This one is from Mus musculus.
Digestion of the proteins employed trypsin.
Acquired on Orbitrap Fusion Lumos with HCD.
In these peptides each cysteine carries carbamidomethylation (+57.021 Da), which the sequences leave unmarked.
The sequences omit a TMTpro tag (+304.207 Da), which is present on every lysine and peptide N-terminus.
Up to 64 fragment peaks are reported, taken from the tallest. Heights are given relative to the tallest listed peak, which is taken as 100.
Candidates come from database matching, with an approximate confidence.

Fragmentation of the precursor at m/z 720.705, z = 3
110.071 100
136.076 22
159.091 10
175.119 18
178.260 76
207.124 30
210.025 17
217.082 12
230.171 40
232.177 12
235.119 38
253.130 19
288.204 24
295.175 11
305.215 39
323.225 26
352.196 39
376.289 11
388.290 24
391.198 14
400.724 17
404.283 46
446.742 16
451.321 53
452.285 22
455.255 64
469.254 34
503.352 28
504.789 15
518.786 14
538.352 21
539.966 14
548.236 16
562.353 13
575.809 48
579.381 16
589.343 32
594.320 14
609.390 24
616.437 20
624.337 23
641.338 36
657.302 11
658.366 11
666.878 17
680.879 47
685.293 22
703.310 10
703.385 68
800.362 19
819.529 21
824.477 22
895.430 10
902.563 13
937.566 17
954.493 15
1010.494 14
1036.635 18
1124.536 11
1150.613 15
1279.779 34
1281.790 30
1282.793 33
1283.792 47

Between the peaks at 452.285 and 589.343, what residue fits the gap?
Gap 137.058: histidine (H), residue mass 137.059.

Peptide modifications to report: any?
Modifications to report: none.

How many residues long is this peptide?
Peptide length = 16 residues.

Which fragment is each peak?
253.130: y2 +HP; 703.310: y6; 800.362: y7 +P; 1010.494: y9 +PL; 1124.536: y10 +N; 452.285: b1 +F; 589.343: b2 +H; 295.175: b2++; 703.385: b3 +N; 352.196: b3++; 400.724: b4++ +P; 469.254: b5++ +H; 518.786: b6++ +V; 1150.613: b7 +N; 575.809: b7++; 624.337: b8++ +P; 680.879: b9++ +L; 954.493: b14++; 235.119: y2-H2O; 685.293: y6-H2O; 895.430: y8-H2O; 548.236: PTGYE internal; 658.366: PHVNPL internal; 110.071: Imm-H; 136.076: Imm-Y; 305.215: intact tag

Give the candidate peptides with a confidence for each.
FHNPHVNPLPTGYEHP [0.99]

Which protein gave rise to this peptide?
Cytochrome c oxidase subunit 6A2, mitochondrial (Cox6a2, P43023), residues 82 to 97.